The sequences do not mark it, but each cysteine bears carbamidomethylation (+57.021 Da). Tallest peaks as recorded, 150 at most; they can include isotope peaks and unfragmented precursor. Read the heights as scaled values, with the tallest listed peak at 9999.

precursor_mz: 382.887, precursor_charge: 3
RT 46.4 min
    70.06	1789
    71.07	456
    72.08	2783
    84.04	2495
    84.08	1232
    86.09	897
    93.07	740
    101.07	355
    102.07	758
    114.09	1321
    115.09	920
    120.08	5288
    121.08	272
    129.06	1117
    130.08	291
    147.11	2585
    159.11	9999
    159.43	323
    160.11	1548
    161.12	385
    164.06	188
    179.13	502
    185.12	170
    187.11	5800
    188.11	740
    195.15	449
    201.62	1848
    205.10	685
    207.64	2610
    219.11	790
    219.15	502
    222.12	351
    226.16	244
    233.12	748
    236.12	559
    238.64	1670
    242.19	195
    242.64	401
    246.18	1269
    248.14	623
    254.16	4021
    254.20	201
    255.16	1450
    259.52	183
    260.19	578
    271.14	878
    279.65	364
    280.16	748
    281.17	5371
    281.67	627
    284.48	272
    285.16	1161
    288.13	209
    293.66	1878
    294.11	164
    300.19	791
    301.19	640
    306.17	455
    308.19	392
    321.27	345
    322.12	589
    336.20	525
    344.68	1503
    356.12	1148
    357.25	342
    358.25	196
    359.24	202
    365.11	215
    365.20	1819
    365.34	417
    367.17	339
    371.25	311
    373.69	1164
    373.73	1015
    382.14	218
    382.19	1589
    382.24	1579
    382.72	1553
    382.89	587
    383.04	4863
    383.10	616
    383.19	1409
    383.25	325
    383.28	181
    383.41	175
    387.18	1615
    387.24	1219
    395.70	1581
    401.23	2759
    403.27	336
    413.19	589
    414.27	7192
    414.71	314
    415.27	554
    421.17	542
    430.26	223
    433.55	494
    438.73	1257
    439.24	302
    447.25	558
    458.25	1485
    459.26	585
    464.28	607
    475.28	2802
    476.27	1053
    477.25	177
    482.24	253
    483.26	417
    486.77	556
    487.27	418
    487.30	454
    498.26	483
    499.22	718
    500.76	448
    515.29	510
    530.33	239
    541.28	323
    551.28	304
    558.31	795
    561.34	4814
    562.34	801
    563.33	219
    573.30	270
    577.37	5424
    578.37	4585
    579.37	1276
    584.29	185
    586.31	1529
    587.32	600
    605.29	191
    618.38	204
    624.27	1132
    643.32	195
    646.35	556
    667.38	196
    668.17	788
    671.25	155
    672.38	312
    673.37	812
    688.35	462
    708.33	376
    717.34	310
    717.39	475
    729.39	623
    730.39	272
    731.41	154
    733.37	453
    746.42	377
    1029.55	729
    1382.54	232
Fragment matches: 70.06 [imm. P], 84.04 [imm. Q-NH3], 84.08 [imm. K-NH3], 86.09 [imm. L/I], 120.08 [imm. F], 147.11 [y1], 179.13 [y3²⁺], 205.10 [int FG], 207.64 [y4²⁺], 226.16 [a2], 242.19 [y2-H2O], 254.16 [b2], 260.19 [y2], 281.17 [y5²⁺], 293.66 [b5²⁺], 357.25 [y3], 365.20 [y7-NH3²⁺], 382.89 [precursor³⁺], 387.18 [b7-NH3²⁺], 395.70 [b7²⁺], 401.23 [b3], 414.27 [y4], 415.27 [y4+i], 438.73 [y8-NH3²⁺], 447.25 [y8²⁺], 458.25 [b4], 561.34 [y5], 562.34 [y5+i], 586.31 [b5], 672.38 [y6-NH3], 729.39 [y7-NH3], 730.39 [y7-NH3+i], 733.37 [b6], 746.42 [y7]
Top hit: RPFGQFGPLK, probability 99%
Monoisotopic mass: 1145.6346 Da
Bonds covered: 8 of 9
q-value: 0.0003
Protein: Serine/arginine-rich splicing factor 10 (L484_002329, W9R5E2)
Protein positions: 55-64
Measured neutral mass: 1145.639 Da
Residues the ladder does not order: R1-P2

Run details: Taxonomy: Morus alba. Recorded for this sample: material: suspension culture cells; extract: total protein, phenol extraction, tryptic digest. Protein digestion was performed with trypsin. Instrument: 6550 iFunnel Q-TOF LC/MS, CID.